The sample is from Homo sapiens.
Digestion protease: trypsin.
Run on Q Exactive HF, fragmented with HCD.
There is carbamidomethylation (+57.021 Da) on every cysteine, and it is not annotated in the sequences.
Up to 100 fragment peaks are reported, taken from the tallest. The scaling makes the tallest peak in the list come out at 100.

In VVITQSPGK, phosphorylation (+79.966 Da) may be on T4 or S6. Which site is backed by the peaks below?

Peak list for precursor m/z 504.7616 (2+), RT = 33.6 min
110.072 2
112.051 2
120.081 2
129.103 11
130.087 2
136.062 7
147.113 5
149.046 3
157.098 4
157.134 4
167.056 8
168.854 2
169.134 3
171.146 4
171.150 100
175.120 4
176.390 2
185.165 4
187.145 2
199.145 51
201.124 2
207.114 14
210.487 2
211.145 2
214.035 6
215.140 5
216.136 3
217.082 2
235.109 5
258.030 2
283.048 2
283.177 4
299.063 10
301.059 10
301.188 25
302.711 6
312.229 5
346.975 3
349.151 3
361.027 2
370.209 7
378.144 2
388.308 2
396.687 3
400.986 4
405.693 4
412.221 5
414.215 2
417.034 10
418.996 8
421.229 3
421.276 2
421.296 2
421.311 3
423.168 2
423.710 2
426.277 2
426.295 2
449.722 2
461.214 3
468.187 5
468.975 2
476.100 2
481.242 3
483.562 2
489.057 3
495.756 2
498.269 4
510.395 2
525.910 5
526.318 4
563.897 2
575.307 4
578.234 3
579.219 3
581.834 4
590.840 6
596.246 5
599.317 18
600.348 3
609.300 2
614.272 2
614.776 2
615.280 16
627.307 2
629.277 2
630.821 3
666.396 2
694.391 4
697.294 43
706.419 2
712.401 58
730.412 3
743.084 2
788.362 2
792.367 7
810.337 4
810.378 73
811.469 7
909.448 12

The ion evidence from y4 at 468.187 and y5 at 596.246 matches a modified S6 and not a modification on T4. The modification sits at S6, so the peptide is VVITQS[Phospho]PGK.

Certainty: 0.99
Marked peaks:
- 171.15: a2
- 810.38: y7
- 712.40: y7-H3PO4
- 199.15: b2
- 697.29: y6
- 301.19: y3
- 599.32: y6-H3PO4
- 909.45: y8
- 129.10: y1-H2O
- 370.21: y4-H3PO4
- 792.37: y7-H2O
- 811.47: y8-H3PO4
- 215.14: internal IT
- 468.19: y4
- 596.25: y5
- 147.11: y1
- 312.23: b3
- 498.27: y5-H3PO4
- 283.18: y3-H2O
- 405.69: y7^2
- 578.23: y5-H2O
- 396.69: y7-H2O^2
- 349.15: y6^2
- 579.22: y5-NH3
- 130.09: y1-NH3
- 788.36: b7-NH3
- 495.76: precursor-H2O^2
- 187.15: internal IT-CO